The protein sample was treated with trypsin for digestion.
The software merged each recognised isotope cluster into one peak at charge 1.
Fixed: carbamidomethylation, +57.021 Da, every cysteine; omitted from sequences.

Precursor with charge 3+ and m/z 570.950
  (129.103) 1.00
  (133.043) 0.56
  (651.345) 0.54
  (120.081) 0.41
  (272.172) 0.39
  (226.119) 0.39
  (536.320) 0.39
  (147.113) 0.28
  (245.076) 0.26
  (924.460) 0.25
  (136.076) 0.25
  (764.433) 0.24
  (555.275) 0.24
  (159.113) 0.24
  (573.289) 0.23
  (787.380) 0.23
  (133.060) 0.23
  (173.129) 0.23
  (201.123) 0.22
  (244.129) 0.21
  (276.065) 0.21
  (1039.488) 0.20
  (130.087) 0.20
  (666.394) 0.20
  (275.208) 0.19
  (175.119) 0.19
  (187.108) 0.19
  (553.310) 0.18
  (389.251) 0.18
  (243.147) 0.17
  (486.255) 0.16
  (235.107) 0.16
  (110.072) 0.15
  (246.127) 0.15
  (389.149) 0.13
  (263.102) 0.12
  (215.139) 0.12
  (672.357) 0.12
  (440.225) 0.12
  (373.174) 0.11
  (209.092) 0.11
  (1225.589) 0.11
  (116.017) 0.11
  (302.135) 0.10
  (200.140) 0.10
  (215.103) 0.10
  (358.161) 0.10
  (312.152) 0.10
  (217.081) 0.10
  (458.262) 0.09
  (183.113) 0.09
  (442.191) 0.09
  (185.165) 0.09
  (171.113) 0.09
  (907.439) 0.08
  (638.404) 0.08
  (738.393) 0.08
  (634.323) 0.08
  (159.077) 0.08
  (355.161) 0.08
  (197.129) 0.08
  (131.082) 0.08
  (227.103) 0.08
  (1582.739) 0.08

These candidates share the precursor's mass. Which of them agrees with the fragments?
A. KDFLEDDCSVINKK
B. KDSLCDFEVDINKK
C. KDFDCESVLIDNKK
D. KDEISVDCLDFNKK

Option D: KDEISVDCLDFNKK.

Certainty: confident
What each peak is:
m/z 120.08: F immonium
m/z 129.10: y1-H2O+
m/z 130.09: y1-NH3+
m/z 133.04: C(cam) immonium
m/z 147.11: y1+
m/z 159.11: SV-CO internal
m/z 173.13: IS-CO internal
m/z 183.11: IS-H2O internal
m/z 187.11: SV internal
m/z 201.12: IS internal
m/z 215.10: VD internal
m/z 217.08: DE-CO internal
m/z 226.12: b2-H2O+
m/z 227.10: b2-NH3+
m/z 235.11: DF-CO internal
m/z 243.15: NK internal
m/z 244.13: b2+
m/z 245.08: DE internal
m/z 263.10: DF internal
m/z 275.21: y2+
m/z 276.07: DC internal
m/z 302.14: SVD internal
m/z 355.16: b3-H2O+
m/z 358.16: DEI internal
m/z 373.17: b3+
m/z 389.15: DCL internal
m/z 389.25: y3+
m/z 458.26: a4+
m/z 486.26: b4+
m/z 536.32: y4+
m/z 555.28: b5-H2O+
m/z 573.29: b5+
m/z 634.32: y5-NH3+
m/z 651.35: y5+
m/z 672.36: b6+
m/z 764.43: y6+
m/z 787.38: b7+
m/z 907.44: y7-NH3+
m/z 924.46: y7+
m/z 1039.49: y8+
m/z 1225.59: y10+
m/z 1582.74: y13+